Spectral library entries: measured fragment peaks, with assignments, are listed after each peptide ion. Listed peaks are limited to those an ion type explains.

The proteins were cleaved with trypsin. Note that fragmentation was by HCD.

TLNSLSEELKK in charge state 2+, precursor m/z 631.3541
1047.566 [45] [y9]
1030.539 [12] [y9-NH3]
1029.557 [3] [y9-H2O]
933.523 [22] [y8]
846.495 [14] [y7]
733.409 [33] [y6]
646.379 [3] [y5]
524.290 [8] [y9++]
517.336 [6] [y4]
515.772 [4] [y9-NH3++]
467.267 [3] [y8++]
459.211 [6] [internal-LSEE]
416.212 [2] [b4]
398.201 [2] [b4-H2O]
388.293 [7] [y3]
346.126 [6] [internal-SEE]
329.182 [5] [b3]
315.168 [3] [internal-LNS]
311.172 [2] [b3-H2O]
297.154 [2] [internal-LNS-H2O]
275.208 [7] [y2]
242.186 [3] [internal-LK]
228.133 [2] [internal-LN]
217.082 [1] [internal-SE]
215.139 [24] [b2]
202.082 [6] [internal-NS]
201.124 [2] [internal-SL]
187.144 [100] [a2]
174.087 [1] [internal-NS-CO]
147.113 [6] [y1]
Probability correct: 99%

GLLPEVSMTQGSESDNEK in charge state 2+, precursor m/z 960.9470
1637.709 [78] [y15]
1411.594 [40] [y13]
1312.525 [100] [y12]
1295.516 [10] [y12-NH3]
1226.508 [15] [y11 13C]
1225.497 [12] [y11]
1094.459 [49] [y10]
993.424 [22] [y9]
875.898 [9] [y16++]
865.346 [58] [y8]
819.348 [46] [y15++]
721.310 [8] [y6]
592.263 [15] [y5]
413.201 [7] [internal-PEVS]
326.171 [42] [internal-PEV]
284.196 [7] [b3]
227.102 [83] [internal-PE]
199.108 [24] [internal-PE-CO]
171.113 [14] [b2]
147.113 [5] [y1]
143.117 [10] [a2]
Probability correct: 99%

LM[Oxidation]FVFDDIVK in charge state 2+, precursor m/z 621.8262
1129.557 [4] [y9]
982.525 [100] [y8]
835.456 [37] [y7]
736.388 [68] [y6]
589.321 [15] [y5]
491.212 [17] [internal-FDDI]
477.198 [16] [internal-VFDD]
474.294 [15] [y4]
408.193 [22] [b3]
394.180 [12] [internal-M[Oxidation]FV]
378.130 [35] [internal-FDD]
359.267 [12] [y3]
344.195 [9] [b3-CH4SO]
344.147 [4] [internal-DDI]
261.127 [59] [b2]
246.182 [23] [y2]
197.129 [24] [b2-CH4SO]
147.113 [26] [y1]
Probability correct: 99%

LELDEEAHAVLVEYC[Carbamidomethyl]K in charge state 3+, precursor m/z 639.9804
1118.564 [20] [y9]
981.502 [21] [y8]
910.466 [21] [y7]
902.924 [10] [y15++]
838.904 [38] [y14++ 13C]
838.402 [30] [y14++]
811.393 [30] [y6]
782.365 [22] [y13++ 13C]
781.859 [15] [y13++]
698.317 [21] [y5]
599.247 [20] [y4]
559.786 [9] [y9++]
470.206 [26] [y3]
374.121 [9] [internal-DEE]
307.143 [44] [y2]
245.077 [11] [internal-DE]
243.133 [61] [b2]
229.118 [16] [internal-LD]
215.139 [100] [a2]
201.123 [13] [internal-LD-CO]
147.113 [17] [y1]
Probability correct: 99%